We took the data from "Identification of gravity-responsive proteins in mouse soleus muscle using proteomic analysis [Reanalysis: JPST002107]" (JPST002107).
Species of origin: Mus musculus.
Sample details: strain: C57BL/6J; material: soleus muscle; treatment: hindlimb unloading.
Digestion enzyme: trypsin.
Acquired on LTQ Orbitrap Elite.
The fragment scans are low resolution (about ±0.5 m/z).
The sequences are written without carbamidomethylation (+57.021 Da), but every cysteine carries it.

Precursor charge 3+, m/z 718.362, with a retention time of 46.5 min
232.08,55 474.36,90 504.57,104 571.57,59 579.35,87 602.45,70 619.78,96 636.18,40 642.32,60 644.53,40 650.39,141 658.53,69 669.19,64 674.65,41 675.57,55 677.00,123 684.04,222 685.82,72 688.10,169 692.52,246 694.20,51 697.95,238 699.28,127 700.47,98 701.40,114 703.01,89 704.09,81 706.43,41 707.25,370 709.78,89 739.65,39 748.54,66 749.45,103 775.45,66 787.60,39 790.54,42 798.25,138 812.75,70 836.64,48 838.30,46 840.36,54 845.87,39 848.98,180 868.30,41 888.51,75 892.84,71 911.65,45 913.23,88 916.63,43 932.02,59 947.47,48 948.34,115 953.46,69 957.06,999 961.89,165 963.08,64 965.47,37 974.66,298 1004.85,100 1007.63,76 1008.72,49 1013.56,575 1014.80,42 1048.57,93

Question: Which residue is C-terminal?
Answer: R, that is, arginine.

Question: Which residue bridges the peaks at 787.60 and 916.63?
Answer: Peak-to-peak difference 129.03; matches glutamate (E), residue mass 129.04.

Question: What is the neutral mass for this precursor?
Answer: The expression (m/z − 1.00728) × 3 evaluates to 2152.064 Da.

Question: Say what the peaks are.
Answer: 232.08: y2 | 474.36: y4 | 749.45: y6 | 836.64: y7 | 1007.63: y9 | 504.57: y9^2 | 619.78: y11^2 | 684.04: y12^2 | 748.54: y13^2 | 798.25: y14^2 | 913.23: y16^2 | 658.53: b6 | 787.60: b7 | 916.63: b8 | 703.01: b13^2 | 961.89: b17^2 | 650.39: b12-H2O^2 | 1008.72: y9+i

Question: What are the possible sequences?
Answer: {"KLSETVEETEGNSFKLEGR": "99%"}

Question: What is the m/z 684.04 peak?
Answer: What appears at m/z 684.04 is y12^2, namely the last 12 residues (ETEGNSFKLEGR), charge 2+.

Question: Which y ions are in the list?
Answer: y2, y4, y6, y7, y9, y11, y12, y13, y14 and y16.

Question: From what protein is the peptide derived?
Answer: Titin (Ttn, A2ASS6), residues 9142 to 9160.